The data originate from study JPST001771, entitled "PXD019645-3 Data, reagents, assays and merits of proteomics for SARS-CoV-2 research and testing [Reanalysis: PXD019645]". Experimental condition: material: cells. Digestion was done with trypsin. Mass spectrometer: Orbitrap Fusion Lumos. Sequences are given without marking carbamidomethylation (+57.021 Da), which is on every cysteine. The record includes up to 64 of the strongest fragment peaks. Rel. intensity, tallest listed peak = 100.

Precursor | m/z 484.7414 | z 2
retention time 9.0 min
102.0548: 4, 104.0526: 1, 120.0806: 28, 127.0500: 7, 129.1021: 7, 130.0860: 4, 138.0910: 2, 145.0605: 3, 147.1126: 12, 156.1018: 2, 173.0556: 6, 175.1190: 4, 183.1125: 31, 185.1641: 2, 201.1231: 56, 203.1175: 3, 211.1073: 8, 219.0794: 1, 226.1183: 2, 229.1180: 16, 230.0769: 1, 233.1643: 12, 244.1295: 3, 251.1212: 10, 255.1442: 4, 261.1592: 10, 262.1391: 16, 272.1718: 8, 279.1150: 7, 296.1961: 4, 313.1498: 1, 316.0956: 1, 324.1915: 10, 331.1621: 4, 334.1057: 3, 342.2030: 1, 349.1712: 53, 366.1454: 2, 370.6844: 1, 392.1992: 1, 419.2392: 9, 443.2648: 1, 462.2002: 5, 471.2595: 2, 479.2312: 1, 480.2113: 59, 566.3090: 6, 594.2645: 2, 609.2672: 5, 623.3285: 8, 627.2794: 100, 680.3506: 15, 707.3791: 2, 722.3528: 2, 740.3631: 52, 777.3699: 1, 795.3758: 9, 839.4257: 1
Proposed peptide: EVIFMSDK
Assignment confidence: 99%
Other possibilities: none
Mods: none | Calculated mass: 967.4685 Da | Matched intensity: 79% | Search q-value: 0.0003 | Measured neutral mass: 967.468 Da
Peak annotations: a1+ = 102.0548 | Imm-M = 104.0526 | Imm-F = 120.0806 | y1-H2O+ = 129.1021 | y1-NH3+ = 130.0860 | y1+ = 147.1126 | a2+ = 201.1231 | b2-H2O+ = 211.1073 | int(MS) = 219.0794 | b2+ = 229.1180 | int(IF-CO) = 233.1643 | y2-H2O+ = 244.1295 | int(FM-CO) = 251.1212 | int(IF) = 261.1592 | y2+ = 262.1391 | int(FM) = 279.1150 | int(MSD-H2O) = 316.0956 | b3-H2O+ = 324.1915 | y3-H2O+ = 331.1621 | int(MSD) = 334.1057 | b3+ = 342.2030 | y3+ = 349.1712 | int(FMS) = 366.1454 | y6++ = 370.6844 | int(IFM) = 392.1992 | y4-H2O+ = 462.2002 | b4-H2O+ = 471.2595 | int(IFMS) = 479.2312 | y4+ = 480.2113 | y5-H2O+ = 609.2672 | y5+ = 627.2794 | y6-H2O+ = 722.3528 | y6+ = 740.3631 | y7+ = 839.4257